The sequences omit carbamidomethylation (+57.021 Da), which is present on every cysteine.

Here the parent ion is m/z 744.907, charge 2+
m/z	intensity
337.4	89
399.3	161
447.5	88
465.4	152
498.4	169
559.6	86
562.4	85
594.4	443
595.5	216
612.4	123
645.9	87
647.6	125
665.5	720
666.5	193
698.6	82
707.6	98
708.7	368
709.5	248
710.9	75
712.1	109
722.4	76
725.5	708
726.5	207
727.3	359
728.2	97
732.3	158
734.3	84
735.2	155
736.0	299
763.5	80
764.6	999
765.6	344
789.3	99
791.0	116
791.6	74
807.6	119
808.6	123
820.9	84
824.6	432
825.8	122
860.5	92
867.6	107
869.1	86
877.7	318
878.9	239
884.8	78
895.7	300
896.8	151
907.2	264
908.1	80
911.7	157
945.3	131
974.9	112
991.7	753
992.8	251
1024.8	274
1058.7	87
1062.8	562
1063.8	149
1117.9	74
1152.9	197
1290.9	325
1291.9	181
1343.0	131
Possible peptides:
1) VVDLANIVAEQW[Trp->Kynurenin]K (90%)
Mods: oxidation to kynurenine on W12
Chemical formula: C67H109N17O21
Share of listed intensity explained: 67%
Cleavages seen: 10 of 12
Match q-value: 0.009
Observed mass: 1487.799 Da
Order taken from the database: D3-L4
Peaks accounted for: 337.4 = y2+, 399.3 = a4+, 447.5 = y3-H2O+, 465.4 = y3+, 498.4 = b5+, 594.4 = y4+, 612.4 = b6+, 645.9 = y11++, 665.5 = y5+, 666.5 = y5+ isotope, 707.6 = b7-H2O+, 725.5 = b7+, 726.5 = b7+ isotope, 736.0 = prec-H2O++, 764.6 = y6+, 765.6 = y6+ isotope, 807.6 = b8-NH3+, 824.6 = b8+, 825.8 = b8+ isotope, 877.7 = y7+, 895.7 = b9+, 896.8 = b9+ isotope, 991.7 = y8+, 992.8 = y8+ isotope, 1024.8 = b10+, 1062.8 = y9+, 1063.8 = y9+ isotope, 1152.9 = b11+, 1290.9 = y11+, 1291.9 = y11+ isotope, 1343.0 = b12+

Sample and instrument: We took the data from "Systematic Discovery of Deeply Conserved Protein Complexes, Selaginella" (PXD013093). Sample: Selaginella moellendorffii. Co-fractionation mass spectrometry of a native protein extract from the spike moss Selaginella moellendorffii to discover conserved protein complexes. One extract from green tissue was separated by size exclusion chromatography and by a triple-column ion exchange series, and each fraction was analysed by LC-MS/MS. Conditions of this sample: run type: fraction series; material: green tissue; extract: native protein extract, size exclusion chromatography; fraction: SEC fraction 33. Digestion was done with trypsin. Instrument for these spectra: Orbitrap Fusion Lumos. Expect fragment mass errors of up to 0.5 m/z.